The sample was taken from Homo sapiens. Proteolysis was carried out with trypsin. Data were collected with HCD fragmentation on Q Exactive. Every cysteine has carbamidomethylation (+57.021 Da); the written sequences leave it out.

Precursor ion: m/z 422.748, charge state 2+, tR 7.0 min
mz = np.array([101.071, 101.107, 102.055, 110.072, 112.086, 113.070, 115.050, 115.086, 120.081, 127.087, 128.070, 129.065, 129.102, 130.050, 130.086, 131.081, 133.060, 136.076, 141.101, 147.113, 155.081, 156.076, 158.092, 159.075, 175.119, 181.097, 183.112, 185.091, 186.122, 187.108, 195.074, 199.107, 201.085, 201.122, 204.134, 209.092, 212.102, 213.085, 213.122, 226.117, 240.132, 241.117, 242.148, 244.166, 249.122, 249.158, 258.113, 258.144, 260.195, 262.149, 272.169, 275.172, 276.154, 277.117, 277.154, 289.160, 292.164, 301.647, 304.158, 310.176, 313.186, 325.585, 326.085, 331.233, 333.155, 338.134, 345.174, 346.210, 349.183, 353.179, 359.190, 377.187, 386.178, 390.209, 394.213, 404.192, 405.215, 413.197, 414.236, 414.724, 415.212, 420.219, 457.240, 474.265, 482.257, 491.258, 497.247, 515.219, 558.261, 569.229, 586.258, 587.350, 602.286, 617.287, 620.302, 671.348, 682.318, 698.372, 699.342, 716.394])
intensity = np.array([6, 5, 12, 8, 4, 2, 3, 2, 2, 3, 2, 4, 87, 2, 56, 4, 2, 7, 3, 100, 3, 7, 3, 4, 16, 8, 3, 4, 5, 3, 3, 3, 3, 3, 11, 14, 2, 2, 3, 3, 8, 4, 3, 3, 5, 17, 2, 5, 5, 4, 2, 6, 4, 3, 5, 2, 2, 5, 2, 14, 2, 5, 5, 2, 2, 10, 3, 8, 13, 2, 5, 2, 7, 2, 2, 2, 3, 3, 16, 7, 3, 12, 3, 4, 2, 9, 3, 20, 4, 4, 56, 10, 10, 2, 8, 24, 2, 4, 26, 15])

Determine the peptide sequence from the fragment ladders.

Precursor neutral mass is 843.481 Da (m/z 422.748, charge state 2+).

The y ladder begins at 19.018 (water plus a proton) and is read from the C-terminus:
y1 147.113: +128.095 = K
y2 204.134: +57.021 = G
y3 275.172: +71.038 = A
y4 346.210: +71.038 = A
y5 474.265: +128.055 = Q
y6 587.350: +113.085 = L/I
y7 716.394: +129.044 = E
The last y ion falls 128.09 short of MH+, which corresponds to K

The b-ion series, read from the N-terminus, with a start of 1.007 (one proton):
b2 258.144: +257.137 = a gap that may be E + K, or R + T (this step gives no order)
b ion 698.372: +440.228 = residues not identified by this step
Taking water and the last b ion from MH+ leaves 128.11 = K

Peptide match KELQAAGK; calc. mass 843.481 Da. Telling L from I takes more than these masses.

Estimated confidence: 99%
Fragment ions:
- y1, 147.113
- y1-H2O, 129.102
- y1-NH3, 130.086
- parent-NH3++, 414.236
- y7, 716.394
- E immonium, 102.055
- y2, 204.134
- y6, 587.350
- y4, 346.210
- b2-H2O, 240.132
- y3, 275.172
- Q immonium, 101.071
- b5-NH3++, 277.154
- y2-H2O, 186.122
- b2, 258.144
- a1, 101.107
- b7, 698.372
- y5, 474.265
- b2-NH3, 241.117
- y2-NH3, 187.108
- y5-NH3, 457.240
- internal-LQA, 313.186
- b4-NH3, 482.257